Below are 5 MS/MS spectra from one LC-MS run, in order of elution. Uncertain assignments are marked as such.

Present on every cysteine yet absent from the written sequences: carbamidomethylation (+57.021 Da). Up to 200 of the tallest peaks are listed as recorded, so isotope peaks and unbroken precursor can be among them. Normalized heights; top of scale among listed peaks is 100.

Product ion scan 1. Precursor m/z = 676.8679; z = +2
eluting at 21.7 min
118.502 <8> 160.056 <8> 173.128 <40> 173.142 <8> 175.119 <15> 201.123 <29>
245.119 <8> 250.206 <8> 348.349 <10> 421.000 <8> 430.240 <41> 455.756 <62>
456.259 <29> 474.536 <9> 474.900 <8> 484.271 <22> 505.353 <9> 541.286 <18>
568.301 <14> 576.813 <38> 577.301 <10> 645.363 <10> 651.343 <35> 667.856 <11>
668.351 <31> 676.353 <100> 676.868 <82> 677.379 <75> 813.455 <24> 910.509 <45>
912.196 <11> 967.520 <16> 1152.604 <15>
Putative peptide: SIANGPPASKPGTR (prob. 99%)
PTMs: none
Precursor error: +0.3 ppm
Source protein: ubiquitinyl hydrolase 1 (AXG93_3128s1050, A0A176WDZ8)
Taxon: Marchantia polymorpha
Fragment matches: a(2) 173.128, y(1) 175.119, b(2) 201.123, y(4) 430.240, y(9)^2+ 455.756, y(9)^2+ isotope 456.259, y(10)^2+ 484.271, y(11)^2+ 541.286, y(12)-NH3^2+ 568.301, y(12)^2+ 576.813, y(6) 645.363, precursor-H2O^2+ 667.856, precursor-NH3^2+ 668.351, precursor^2+ 676.868, y(8) 813.455, y(9) 910.509, y(10) 967.520, y(12) 1152.604

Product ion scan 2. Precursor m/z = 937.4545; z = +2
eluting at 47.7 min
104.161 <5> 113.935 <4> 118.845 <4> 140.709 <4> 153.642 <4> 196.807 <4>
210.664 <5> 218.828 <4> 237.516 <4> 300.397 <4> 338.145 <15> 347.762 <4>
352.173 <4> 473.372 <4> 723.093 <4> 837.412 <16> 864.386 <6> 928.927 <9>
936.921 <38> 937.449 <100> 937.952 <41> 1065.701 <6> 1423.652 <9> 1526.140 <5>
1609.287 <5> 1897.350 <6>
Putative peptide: AEHLNASSLREDEFQK (prob. 60%); else none of these (prob. 40%)
Fragment matches: b(3) 338.145, y(14)^2+ 837.412, b(15)^2+ 864.386, precursor-NH3^2+ 928.927

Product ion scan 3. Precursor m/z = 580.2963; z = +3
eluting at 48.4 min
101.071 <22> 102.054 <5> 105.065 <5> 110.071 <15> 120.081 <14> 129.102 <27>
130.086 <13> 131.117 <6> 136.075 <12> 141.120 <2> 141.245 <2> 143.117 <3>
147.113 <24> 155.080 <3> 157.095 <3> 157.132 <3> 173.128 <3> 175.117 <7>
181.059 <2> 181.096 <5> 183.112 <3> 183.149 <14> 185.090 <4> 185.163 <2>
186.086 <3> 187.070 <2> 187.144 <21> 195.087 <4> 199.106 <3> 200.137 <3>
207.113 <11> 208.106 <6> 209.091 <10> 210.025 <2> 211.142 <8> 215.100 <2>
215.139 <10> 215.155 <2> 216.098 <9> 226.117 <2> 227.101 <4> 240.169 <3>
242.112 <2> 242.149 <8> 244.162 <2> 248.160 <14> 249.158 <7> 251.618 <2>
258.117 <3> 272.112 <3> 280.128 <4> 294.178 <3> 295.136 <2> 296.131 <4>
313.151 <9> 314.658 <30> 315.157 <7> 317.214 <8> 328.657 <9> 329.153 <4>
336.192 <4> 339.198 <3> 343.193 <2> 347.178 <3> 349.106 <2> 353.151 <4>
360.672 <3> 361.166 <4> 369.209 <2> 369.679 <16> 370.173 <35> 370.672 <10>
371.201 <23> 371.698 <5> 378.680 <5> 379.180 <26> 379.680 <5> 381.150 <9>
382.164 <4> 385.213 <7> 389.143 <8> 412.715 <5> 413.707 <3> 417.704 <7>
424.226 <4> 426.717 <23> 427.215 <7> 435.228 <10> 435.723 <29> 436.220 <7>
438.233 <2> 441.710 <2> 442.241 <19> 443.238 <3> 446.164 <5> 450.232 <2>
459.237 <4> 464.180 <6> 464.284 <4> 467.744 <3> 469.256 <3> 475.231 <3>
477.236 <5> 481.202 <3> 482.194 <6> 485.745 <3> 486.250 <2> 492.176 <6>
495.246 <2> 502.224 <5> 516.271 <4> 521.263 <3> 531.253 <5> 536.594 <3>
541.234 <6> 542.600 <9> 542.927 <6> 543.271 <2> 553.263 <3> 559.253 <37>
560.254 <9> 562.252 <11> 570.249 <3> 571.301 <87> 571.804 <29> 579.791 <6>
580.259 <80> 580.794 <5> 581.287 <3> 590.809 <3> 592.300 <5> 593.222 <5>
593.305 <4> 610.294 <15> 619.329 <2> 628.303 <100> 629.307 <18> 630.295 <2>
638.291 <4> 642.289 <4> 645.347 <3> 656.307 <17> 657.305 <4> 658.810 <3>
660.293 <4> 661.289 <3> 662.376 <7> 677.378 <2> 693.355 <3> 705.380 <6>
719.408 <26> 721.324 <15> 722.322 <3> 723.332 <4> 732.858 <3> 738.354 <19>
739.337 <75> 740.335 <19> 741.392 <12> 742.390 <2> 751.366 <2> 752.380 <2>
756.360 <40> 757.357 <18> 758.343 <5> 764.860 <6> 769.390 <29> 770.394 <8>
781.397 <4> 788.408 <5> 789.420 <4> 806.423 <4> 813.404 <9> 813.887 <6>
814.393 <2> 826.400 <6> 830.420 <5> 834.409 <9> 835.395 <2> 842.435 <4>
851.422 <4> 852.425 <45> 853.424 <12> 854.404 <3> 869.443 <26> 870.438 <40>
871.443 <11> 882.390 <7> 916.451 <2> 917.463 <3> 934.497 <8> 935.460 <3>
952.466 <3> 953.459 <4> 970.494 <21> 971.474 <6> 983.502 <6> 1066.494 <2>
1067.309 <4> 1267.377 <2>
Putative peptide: IPSGM[+15.9949]GPITLQGEGHTK (prob. 99%)
PTMs: oxidation on M5
Precursor error: -2.8 ppm
Source protein: Pectinesterase (AXG93_812s1110, A0A176W094)
Taxon: Marchantia polymorpha
Fragment matches: immonium Q 101.071, immonium E 102.054, immonium H 110.071, y(1)-H2O 129.102, y(1)-NH3 130.086, y(1) 147.113, int GP 155.080, int PS-CO 157.095, a(2) 183.149, int PS 185.090, int QG 186.086, int GE 187.070, int IT-CO 187.144, int GH 195.087, b(2) 211.142, int IT 215.139, int PSG 242.112, int LQ 242.149, y(2) 248.160, y(6)^2+ 314.658, y(6)^2+ isotope 315.157, y(7)-H2O^2+ 369.679, y(7)-NH3^2+ 370.173, y(7)-NH3^2+ isotope 370.672, y(7)^2+ 378.680, int GEGH 381.150, y(3) 385.213, y(4)-H2O 424.226, y(8)-NH3^2+ 426.717, y(8)-NH3^2+ isotope 427.215, y(8)^2+ 435.228, b(5)-CH4SO 438.233, y(4) 442.241, y(9)-NH3^2+ 477.236, y(9)^2+ 485.745, y(9)^2+ isotope 486.250, b(5) 502.224, b(6)-H2O 541.234, y(16)^3+ 542.600, y(5)-H2O 553.263, b(6) 559.253, b(6) isotope 560.254, y(11)^2+ 590.809, y(6)-H2O 610.294, y(12)^2+ 619.329, y(6) 628.303, y(6) isotope 629.307, b(7)-H2O 638.291, b(7) 656.307, b(7) isotope 657.305, y(7)-H2O 738.354, y(7)-NH3 739.337, y(7)-NH3 isotope 740.335, a(8) 741.392, a(8) isotope 742.390, b(8)-H2O 751.366, y(7) 756.360, y(7) isotope 757.357, y(15)^2+ 764.860, b(8) 769.390, b(8) isotope 770.394, y(16)-CH4SO^2+ 781.397, y(16)^2+ 813.404, y(8)-H2O 851.422, b(9)-H2O 852.425, b(9)-H2O isotope 853.424, y(8) 869.443, b(9) 870.438, b(9) isotope 871.443, y(9)-H2O 952.466, y(9)-NH3 953.459, y(9) 970.494
Probable co-eluting peptide: QPSQGPTFGIK (2+), giving b(2) 226.117, b(3) 313.151, y(4) 464.284, y(7) 719.408, y(9) 934.497

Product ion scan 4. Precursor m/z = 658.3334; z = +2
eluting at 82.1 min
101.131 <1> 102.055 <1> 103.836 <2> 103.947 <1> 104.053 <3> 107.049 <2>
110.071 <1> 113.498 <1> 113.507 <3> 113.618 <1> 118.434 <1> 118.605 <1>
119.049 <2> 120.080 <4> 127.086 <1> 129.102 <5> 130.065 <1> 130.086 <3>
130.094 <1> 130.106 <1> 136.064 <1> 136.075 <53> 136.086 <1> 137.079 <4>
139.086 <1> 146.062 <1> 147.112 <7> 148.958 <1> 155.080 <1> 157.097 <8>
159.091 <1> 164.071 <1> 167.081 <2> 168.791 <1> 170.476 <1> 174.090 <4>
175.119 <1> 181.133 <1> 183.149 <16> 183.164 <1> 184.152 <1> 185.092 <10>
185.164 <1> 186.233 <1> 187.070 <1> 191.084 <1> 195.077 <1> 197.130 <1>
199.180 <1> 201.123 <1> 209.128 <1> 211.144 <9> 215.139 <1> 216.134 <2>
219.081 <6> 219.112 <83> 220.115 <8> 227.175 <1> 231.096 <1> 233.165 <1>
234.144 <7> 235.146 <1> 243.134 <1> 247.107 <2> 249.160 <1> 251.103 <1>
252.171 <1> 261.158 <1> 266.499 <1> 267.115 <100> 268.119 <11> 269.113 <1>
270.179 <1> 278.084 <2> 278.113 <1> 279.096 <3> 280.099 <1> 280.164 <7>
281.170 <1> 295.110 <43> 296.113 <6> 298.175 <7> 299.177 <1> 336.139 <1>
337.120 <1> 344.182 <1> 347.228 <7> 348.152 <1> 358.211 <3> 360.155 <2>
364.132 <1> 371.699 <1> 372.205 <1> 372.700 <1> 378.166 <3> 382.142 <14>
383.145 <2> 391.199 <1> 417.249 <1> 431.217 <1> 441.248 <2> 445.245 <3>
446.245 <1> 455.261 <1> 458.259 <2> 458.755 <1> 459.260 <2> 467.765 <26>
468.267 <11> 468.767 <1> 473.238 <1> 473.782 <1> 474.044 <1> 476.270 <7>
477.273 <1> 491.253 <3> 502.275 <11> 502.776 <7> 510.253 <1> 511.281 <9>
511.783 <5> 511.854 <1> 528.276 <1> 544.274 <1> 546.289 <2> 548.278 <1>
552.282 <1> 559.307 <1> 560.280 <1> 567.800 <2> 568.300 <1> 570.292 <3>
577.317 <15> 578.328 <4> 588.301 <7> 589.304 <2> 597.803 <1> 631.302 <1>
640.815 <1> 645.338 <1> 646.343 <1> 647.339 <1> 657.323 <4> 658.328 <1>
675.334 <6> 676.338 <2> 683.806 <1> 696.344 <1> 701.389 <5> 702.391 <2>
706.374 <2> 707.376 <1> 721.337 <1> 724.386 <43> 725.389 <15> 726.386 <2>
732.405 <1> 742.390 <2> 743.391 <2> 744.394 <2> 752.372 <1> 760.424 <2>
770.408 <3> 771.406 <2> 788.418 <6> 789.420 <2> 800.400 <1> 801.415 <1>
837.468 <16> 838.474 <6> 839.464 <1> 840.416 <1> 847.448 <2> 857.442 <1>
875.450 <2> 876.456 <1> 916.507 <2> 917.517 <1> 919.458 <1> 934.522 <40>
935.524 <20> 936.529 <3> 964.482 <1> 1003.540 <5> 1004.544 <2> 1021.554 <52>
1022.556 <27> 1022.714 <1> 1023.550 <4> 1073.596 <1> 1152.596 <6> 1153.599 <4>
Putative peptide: YMSPIFTELSK (prob. 99%)
PTMs: none
Precursor error: -0.6 ppm
Source protein: Thioredoxin domain-containing protein (AXG93_4905s1230, A0A176VJ31)
Taxon: Marchantia polymorpha
Fragment matches: immonium E 102.055, immonium M 104.053, immonium F 120.080, y(1)-H2O 129.102, y(1)-NH3 130.086, immonium Y 136.075, immonium Y isotope 137.079, y(1) 147.112, int SP-CO 157.097, int SP-H2O 167.081, int PI-CO 183.149, int PI-CO isotope 184.152, int SP 185.092, int MS-CO 191.084, int LS 201.123, int PI 211.144, int EL-CO 215.139, y(2)-H2O 216.134, int MS 219.081, int TE 231.096, int IF-CO 233.165, y(2) 234.144, y(2) isotope 235.146, int EL 243.134, int IF 261.158, a(2) 267.115, a(2) isotope 268.119, int SPI-H2O 280.164, int SPI-H2O isotope 281.170, b(2) 295.110, b(2) isotope 296.113, int SPI 298.175, int SPI isotope 299.177, int TEL 344.182, y(3) 347.228, int PIF 358.211, int FTE-H2O 360.155, b(3)-H2O 364.132, int FTE 378.166, b(3) 382.142, b(3) isotope 383.145, int SPIF 445.245, int SPIF isotope 446.245, y(4)-H2O 458.259, y(8)-H2O^2+ 458.755, int PIFT 459.260, y(8)^2+ 467.765, y(8)^2+ isotope 468.267, y(8)^2+ 2nd isotope 468.767, y(4) 476.270, y(4) isotope 477.273, int IFTE 491.253, y(9)-H2O^2+ 502.275, y(9)-H2O^2+ isotope 502.776, y(9)^2+ 511.281, y(9)^2+ isotope 511.783, y(5)-H2O 559.307, y(10)-H2O^2+ 567.800, y(10)-H2O^2+ isotope 568.300, y(5) 577.317, int PIFTE 588.301, int PIFTE isotope 589.304, precursor^2+ 658.328, int PIFTEL 701.389, int PIFTEL isotope 702.391, y(6)-H2O 706.374, y(6)-H2O isotope 707.376, b(6)-H2O 721.337, y(6) 724.386, y(6) isotope 725.389, y(6) 2nd isotope 726.386, y(7) 837.468, y(7) isotope 838.474, y(8)-H2O 916.507, y(8)-H2O isotope 917.517, y(8) 934.522, y(8) isotope 935.524, y(8) 2nd isotope 936.529, y(9)-H2O 1003.540, y(9)-H2O isotope 1004.544, y(9) 1021.554, y(9) isotope 1022.556, y(9) 2nd isotope 1023.550, y(10) 1152.596, y(10) isotope 1153.599

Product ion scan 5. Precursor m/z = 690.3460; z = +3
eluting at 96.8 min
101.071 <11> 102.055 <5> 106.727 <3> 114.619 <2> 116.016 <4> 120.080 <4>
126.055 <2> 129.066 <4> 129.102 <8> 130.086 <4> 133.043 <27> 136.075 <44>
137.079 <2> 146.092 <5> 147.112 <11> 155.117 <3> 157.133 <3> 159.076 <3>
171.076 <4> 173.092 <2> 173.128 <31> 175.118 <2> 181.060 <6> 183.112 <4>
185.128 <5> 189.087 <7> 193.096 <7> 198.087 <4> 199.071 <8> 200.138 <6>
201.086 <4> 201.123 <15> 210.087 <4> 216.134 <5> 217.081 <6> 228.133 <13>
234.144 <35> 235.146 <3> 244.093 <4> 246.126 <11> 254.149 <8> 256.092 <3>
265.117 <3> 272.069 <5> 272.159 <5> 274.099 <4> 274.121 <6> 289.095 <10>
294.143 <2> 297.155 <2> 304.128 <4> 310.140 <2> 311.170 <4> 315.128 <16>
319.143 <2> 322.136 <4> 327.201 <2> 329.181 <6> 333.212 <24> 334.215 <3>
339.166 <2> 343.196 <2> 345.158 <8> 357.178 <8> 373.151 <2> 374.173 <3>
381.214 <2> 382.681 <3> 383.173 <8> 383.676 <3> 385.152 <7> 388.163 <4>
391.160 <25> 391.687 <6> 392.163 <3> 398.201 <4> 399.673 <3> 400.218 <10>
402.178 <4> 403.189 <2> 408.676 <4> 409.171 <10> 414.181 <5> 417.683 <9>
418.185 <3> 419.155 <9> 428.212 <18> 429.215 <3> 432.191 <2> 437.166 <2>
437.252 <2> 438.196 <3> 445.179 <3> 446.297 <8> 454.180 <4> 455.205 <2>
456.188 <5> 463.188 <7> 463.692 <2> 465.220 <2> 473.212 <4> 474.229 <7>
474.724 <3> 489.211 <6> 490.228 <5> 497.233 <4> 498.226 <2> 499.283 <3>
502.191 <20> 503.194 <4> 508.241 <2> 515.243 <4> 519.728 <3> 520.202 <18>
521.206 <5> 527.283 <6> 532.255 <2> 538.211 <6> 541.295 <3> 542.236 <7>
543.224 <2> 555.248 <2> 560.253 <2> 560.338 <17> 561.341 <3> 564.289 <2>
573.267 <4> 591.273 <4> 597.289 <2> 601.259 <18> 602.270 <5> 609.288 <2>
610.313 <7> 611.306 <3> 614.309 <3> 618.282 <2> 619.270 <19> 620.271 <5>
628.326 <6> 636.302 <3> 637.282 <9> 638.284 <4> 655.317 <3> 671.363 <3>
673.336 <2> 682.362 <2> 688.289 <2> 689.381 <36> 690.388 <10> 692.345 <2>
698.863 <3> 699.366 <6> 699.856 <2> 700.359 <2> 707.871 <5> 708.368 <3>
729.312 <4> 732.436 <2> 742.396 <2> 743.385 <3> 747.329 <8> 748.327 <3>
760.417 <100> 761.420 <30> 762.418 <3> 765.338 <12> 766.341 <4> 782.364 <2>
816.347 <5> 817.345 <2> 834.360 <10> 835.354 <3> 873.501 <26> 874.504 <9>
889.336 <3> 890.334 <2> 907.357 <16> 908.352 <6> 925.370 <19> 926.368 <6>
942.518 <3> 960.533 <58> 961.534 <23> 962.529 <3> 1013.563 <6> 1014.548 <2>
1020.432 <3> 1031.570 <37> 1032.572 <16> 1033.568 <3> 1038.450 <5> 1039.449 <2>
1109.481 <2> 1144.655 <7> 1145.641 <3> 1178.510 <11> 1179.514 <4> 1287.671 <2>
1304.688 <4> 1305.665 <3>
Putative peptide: ESGYTVQCLASIAENIVSK (prob. 99%)
PTMs: only the fixed ones
Precursor error: +0.7 ppm
Fragment matches: immonium Q 101.071, a(1) 102.055, y(1)-H2O 129.102, y(1)-NH3 130.086, immonium C(cam) 133.043, immonium Y 136.075, immonium Y isotope 137.079, y(1) 147.112, int LA-CO 157.133, int AS 159.076, int AE-CO 173.092, int TV-CO 173.128, int TV-H2O 183.112, int LA 185.128, a(2) 189.087, b(2)-H2O 199.071, int VQ-CO 200.138, int AE 201.086, int TV 201.123, y(2)-H2O 216.134, b(2) 217.081, int VQ 228.133, y(2) 234.144, y(2) isotope 235.146, int EN 244.093, int CL-CO 246.126, b(3)-H2O 256.092, int YT 265.117, y(5)-NH3^2+ 272.159, b(3) 274.099, int CL 274.121, int QC 289.095, int GYT-H2O 304.128, int TVQ-H2O 311.170, int AEN 315.128, int GYT 322.136, int NIV 327.201, int TVQ 329.181, y(3) 333.212, y(3) isotope 334.215, int ENI-H2O 339.166, int ASIA 343.196, int CLA 345.158, int ENI 357.178, int VQC 388.163, int QCL 402.178, a(4) 409.171, b(4)-H2O 419.155, int IAEN 428.212, int IAEN isotope 429.215, int CLAS 432.191, b(4) 437.166, y(8)^2+ 437.252, y(4) 446.297, int QCLA 473.212, int TVQC 489.211, b(5)-H2O 520.202, b(5)-H2O isotope 521.206, b(5) 538.211, y(5) 560.338, y(5) isotope 561.341, a(6) 609.288, b(6)-H2O 619.270, b(6)-H2O isotope 620.271, b(6) 637.282, b(6) isotope 638.284, y(6)-H2O 671.363, y(13)-H2O^2+ 707.871, y(13)-H2O^2+ isotope 708.368, y(7)-NH3 743.385, b(7)-H2O 747.329, b(7)-H2O isotope 748.327, y(7) 760.417, y(7) isotope 761.420, y(7) 2nd isotope 762.418, b(7) 765.338, b(7) isotope 766.341, y(8) 873.501, y(8) isotope 874.504, b(8)-H2O 907.357, b(8) 925.370, b(8) isotope 926.368, y(9)-H2O 942.518, y(9) 960.533, y(9) isotope 961.534, y(10)-H2O 1013.563, y(10)-NH3 1014.548, y(10) 1031.570, y(10) isotope 1032.572, y(10) 2nd isotope 1033.568, b(9) 1038.450, b(9) isotope 1039.449, b(10) 1109.481, y(11) 1144.655, b(11)-H2O 1178.510, b(11)-H2O isotope 1179.514, y(12) 1304.688

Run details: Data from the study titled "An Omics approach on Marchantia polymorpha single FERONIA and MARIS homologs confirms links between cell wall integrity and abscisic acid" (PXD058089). Sample: Marchantia polymorpha. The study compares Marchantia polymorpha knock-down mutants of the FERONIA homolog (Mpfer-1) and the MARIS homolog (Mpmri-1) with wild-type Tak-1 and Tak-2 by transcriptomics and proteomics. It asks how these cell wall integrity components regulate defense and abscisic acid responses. Recorded for this sample: run type: fraction series; material: thallus with rhizoids; pooled conditions: Tak-1, Tak-2, Mpfer-1, Mpmri-1; extract: strong cation exchange fractionation; fraction: SCX fraction 8. Digestion of the proteins employed trypsin. Acquisition details: instrument Q Exactive Plus, fragmentation HCD.